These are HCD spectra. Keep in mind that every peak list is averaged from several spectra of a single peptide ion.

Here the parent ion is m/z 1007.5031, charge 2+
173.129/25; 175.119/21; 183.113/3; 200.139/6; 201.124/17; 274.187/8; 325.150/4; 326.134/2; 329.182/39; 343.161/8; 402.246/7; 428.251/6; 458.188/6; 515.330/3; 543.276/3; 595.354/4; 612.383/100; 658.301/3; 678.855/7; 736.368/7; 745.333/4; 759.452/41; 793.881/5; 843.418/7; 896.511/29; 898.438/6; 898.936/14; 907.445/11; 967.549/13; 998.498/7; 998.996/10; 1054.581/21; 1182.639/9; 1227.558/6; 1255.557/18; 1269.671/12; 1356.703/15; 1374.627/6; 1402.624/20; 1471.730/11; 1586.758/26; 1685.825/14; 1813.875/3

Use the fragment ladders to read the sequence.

Given a precursor m/z of 1007.5031 and a charge of 2+, the neutral mass equals 2012.992 Da.

y series, read from the C-terminus, starting from water plus a proton (19.018):
y1 175.119: +156.101 = R
y2 274.187: +99.068 = V
y3 402.246: +128.059 = Q
y4 515.330: +113.084 = L/I
y5 612.383: +97.053 = P
y6 759.452: +147.069 = F
y7 896.511: +137.059 = H
y8 967.549: +71.038 = A
y9 1054.581: +87.032 = S
y10 1182.639: +128.058 = Q
y11 1269.671: +87.032 = S
y12 1356.703: +87.032 = S
y13 1471.730: +115.027 = D
y14 1586.758: +115.028 = D
y15 1685.825: +99.067 = V
y16 1813.875: +128.050 = Q
Step from the last y ion to MH+: 200.12 = a gap, perhaps L/I + S, or T + V

b series from the N-terminal end, starting value H+ (1.007):
b2 201.124: +200.117 = a gap, perhaps L/I + S, or T + V
b3 329.182: +128.058 = Q
b4 428.251: +99.069 = V
b5 543.276: +115.025 = D
b6 658.301: +115.025 = D
b7 745.333: +87.032 = S
b(n) 1255.557: +510.224 = a gap (residues unknown)
b(n) 1402.624: +147.067 = F

These steps get as far as {200.117}QVDDSSQSAHFPLQVR, leaving the gaps open. L is written for L/I.

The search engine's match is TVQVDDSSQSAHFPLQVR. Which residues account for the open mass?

TV weighs 200.116, for the gap of 200.117.
Its calculated mass is 2012.992 Da, and the precursor gives 2012.992.

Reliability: 99%
Peaks accounted for:
175.119 y1 +R
274.187 y2 +V
402.246 y3 +Q
515.330 y4 +L
612.383 y5 +P
759.452 y6 +F
896.511 y7 +H
967.549 y8 +A
1054.581 y9 +S
1182.639 y10 +Q
1269.671 y11 +S
1356.703 y12 +S
678.855 y12++
1471.730 y13 +D
736.368 y13++
1586.758 y14 +D
793.881 y14++
1685.825 y15 +V
843.418 y15++
1813.875 y16 +Q
907.445 y16++
201.124 b2 +TV
329.182 b3 +Q
428.251 b4 +V
543.276 b5 +D
658.301 b6 +D
745.333 b7 +S
1255.557 b12
1402.624 b13 +F
595.354 y5-NH3
898.438 y16-H2O++
898.936 y16-NH3++
183.113 b2-H2O
173.129 a2
1227.558 a12
1374.627 a13
998.498 precursor-H2O++
998.996 precursor-NH3++
343.161 int QVD
458.188 int QVDD